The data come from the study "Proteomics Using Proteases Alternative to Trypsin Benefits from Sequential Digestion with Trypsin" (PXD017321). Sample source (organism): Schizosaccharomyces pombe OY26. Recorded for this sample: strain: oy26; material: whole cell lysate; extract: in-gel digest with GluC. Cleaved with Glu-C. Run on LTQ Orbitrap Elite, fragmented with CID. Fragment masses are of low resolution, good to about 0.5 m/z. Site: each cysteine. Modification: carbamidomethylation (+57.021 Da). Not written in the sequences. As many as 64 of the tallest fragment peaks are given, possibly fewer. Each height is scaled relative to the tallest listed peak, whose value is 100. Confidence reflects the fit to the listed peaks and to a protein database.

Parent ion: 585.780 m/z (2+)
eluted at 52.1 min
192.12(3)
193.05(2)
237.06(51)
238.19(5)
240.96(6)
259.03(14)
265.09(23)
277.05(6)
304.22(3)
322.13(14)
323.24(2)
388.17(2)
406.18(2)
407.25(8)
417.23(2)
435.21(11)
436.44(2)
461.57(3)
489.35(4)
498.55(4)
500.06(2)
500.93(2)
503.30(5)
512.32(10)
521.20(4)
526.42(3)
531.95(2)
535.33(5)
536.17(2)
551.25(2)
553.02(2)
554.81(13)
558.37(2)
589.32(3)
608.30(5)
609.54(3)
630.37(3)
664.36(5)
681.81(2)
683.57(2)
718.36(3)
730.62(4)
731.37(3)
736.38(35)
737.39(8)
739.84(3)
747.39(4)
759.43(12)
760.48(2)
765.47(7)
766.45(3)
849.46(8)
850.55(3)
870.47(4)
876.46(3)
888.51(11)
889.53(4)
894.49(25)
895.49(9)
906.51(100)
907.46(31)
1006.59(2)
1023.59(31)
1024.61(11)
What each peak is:
237.06,a2+
259.03,y2-H2O+
265.09,b2+
277.05,y2+
304.22,b3-H2O+
322.13,b3+
388.17,y3-H2O+
406.18,y3+
407.25,a4+
417.23,b4-H2O+
435.21,b4+
512.32,b9++
608.30,y5+
664.36,b6+
718.36,y6-H2O+
736.38,y6+
737.39,y6+ isotope
747.39,b7-H2O+
765.47,b7+
766.45,b7+ isotope
849.46,y7+
850.55,y7+ isotope
876.46,b8-H2O+
888.51,y8-H2O+
894.49,b8+
895.49,b8+ isotope
906.51,y8+
907.46,y8+ isotope
1006.59,b9-NH3+
1023.59,b9+
1024.61,b9+ isotope
Sequence: TYGLKTTEEE
Posterior probability: 99%
Molecular formula: C50H79N11O21 | Calculated monoisotopic mass: 1169.5452 Da | Backbone bonds with an ion: 8 of 9 | Organism: Schizosaccharomyces pombe | Precursor neutral mass: 1169.545 Da | Residues whose order the peaks leave open: T1-Y2